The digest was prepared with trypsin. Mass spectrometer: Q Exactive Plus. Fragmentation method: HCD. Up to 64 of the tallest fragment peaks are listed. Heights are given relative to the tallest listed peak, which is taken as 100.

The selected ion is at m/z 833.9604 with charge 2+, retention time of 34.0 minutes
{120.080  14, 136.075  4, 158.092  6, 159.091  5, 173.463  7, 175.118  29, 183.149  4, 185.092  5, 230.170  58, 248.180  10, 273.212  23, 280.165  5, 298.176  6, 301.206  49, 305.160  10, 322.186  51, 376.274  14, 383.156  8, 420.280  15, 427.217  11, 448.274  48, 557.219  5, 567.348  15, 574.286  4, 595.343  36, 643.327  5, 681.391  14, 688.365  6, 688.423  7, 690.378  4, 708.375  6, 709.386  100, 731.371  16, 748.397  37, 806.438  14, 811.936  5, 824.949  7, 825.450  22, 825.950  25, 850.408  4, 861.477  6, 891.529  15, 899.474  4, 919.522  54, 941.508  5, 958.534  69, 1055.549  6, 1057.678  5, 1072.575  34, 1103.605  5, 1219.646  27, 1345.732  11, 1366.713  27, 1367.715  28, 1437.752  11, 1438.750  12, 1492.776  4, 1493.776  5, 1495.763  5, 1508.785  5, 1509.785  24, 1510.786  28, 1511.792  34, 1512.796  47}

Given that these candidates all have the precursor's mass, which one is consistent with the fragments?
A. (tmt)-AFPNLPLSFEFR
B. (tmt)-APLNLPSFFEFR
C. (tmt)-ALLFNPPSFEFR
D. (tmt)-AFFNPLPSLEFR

Select D ((tmt)-AFFNPLPSLEFR). The b and y ion matches total 8 for A, 6 for B, 6 for C and 16 for D.

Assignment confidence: 0.99
Ion assignments: imm F 120.080 | y1-17 158.092 | y1 175.118 | internal PS 185.092 | tag ion 230.170 | a1 273.212 | internal LPS-18 280.165 | internal LPS 298.176 | b1 301.206 | y2-17 305.160 | y2 322.186 | a2 420.280 | internal PSLE 427.217 | b2 448.274 | a3 567.348 | internal PSLEF 574.286 | b3 595.343 | a4 681.391 | b4 709.386 | y6-17 731.371 | y6 748.397 | b5 806.438 | p-18^2 824.949 | p-17^2 825.450 | p-17^2 isotope 825.950 | y7 861.477 | a6 891.529 | b6 919.522 | y8-17 941.508 | y8 958.534 | y9-17 1055.549 | y9 1072.575 | b8 1103.605 | y10 1219.646 | b10 1345.732 | y11 1366.713 | y11 isotope 1367.715